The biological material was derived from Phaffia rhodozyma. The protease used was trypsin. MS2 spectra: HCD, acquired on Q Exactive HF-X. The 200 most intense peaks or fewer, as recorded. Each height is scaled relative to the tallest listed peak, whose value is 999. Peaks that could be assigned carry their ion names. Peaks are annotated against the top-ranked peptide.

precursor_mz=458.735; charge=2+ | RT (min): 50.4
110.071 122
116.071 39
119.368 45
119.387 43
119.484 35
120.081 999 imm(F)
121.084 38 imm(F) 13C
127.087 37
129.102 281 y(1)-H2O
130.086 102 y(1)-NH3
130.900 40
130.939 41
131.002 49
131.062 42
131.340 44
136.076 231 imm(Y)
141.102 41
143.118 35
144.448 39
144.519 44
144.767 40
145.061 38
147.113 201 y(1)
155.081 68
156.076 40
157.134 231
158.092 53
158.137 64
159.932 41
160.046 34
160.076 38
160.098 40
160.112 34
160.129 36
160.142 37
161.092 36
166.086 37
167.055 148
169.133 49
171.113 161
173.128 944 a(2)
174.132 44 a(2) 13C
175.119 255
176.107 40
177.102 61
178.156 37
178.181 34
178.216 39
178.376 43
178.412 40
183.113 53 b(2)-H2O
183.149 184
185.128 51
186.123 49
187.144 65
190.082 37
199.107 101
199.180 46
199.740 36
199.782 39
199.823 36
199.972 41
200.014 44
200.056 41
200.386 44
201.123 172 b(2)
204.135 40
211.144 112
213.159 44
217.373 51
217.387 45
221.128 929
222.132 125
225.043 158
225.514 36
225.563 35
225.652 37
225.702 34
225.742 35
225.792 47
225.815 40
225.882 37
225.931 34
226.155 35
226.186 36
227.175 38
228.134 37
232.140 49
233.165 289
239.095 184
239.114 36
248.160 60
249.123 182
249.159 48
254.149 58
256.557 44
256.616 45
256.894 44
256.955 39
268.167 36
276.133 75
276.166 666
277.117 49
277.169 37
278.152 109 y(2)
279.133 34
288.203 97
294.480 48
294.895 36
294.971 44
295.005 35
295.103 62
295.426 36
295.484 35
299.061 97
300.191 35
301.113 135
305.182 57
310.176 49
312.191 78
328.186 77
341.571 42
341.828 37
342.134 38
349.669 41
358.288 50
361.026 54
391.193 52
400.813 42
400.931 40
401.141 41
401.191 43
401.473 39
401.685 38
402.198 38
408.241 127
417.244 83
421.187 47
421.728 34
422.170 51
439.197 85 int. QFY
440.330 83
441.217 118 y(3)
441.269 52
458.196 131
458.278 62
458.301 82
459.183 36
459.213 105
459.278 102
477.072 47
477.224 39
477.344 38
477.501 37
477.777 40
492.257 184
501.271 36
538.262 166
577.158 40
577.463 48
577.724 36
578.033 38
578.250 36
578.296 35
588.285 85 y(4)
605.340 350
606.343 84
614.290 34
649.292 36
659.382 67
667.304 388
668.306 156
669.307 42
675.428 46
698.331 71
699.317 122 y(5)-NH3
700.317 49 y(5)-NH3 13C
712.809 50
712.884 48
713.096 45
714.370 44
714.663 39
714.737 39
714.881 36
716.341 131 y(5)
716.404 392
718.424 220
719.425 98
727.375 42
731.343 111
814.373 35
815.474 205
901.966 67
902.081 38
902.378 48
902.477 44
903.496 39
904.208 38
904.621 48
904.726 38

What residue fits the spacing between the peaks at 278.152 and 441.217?
Measured gap 163.065 versus residue mass 163.063: a match to tyrosine (Y).

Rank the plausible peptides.
* TVQFYMK (99%)
Probably mixed in: TFEFDTR (2+, m/z 458.21): y(1) 175.119, b(2) 249.123, y(2) 276.166, y(3) 391.193, y(4) 538.262, y(5) 667.304, y(6) 814.373